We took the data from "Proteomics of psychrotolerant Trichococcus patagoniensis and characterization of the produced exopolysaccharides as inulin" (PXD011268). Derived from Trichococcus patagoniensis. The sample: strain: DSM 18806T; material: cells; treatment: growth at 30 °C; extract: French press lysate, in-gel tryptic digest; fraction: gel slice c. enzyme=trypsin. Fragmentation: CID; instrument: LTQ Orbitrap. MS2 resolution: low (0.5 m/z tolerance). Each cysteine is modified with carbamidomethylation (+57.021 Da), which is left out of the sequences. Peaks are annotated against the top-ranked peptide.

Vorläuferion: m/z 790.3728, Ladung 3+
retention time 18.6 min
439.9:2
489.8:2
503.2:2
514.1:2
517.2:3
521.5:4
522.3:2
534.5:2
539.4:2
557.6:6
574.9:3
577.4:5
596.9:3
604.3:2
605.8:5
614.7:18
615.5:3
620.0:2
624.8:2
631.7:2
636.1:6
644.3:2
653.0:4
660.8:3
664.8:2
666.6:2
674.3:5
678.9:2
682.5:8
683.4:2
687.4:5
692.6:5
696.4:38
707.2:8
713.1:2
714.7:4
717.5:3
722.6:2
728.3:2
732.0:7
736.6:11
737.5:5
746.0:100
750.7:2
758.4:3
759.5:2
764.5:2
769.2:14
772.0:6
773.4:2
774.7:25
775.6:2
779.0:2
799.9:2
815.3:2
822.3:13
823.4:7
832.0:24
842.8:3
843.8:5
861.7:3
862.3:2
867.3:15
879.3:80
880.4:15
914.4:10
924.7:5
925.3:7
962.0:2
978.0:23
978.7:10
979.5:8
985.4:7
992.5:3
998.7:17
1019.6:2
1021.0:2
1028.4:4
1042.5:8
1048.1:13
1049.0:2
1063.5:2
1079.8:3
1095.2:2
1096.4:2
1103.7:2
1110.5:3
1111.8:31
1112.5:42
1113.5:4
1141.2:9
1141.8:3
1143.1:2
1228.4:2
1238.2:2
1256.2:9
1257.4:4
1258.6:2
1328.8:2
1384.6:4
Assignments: y5 (636.1) | y6 +A (707.2) | y7 +D (822.3) | y8 +G (879.3) | y10 +YV (1141.2) | y11 +D (1256.2) | y13 +GA (1384.6) | y19^2+ (992.5) | b5 (514.1) | b9 (914.4) | b10 +A (985.4) | b11 +G (1042.5) | b13 +AD (1228.4) | b13^2+ (614.7) | b14^2+ +Y (696.4) | b15^2+ +V (746.0) | b16^2+ +G (774.7) | b17^2+ +D (832.0) | b18^2+ +A (867.3) | b20^2+ +DM(+15.99) (998.7) | b21^2+ +V (1048.1) | b22^2+ +Q (1112.5) | b15-H2O^2+ (736.6) | y7 isotope (823.4) | y8 isotope (880.4)
Sequence: GEKAKEAEAAGADYVGDADM(+15.99)VQK
Probability: 99%
Runners-up: none
Molecular formula: C98H157N27O39S
Theoretical neutral mass: 2368.0853 Da
Precursor error: +4.8 ppm
Share of listed intensity explained: 62%
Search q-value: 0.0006
Source protein: Large ribosomal subunit protein uL1 (rplA, A0A2T5IJB3)
Protein positions: 81-103
Measured neutral mass: 2368.097 Da
Stretches of unproven order: G1-A4, E6-A9, D19-M20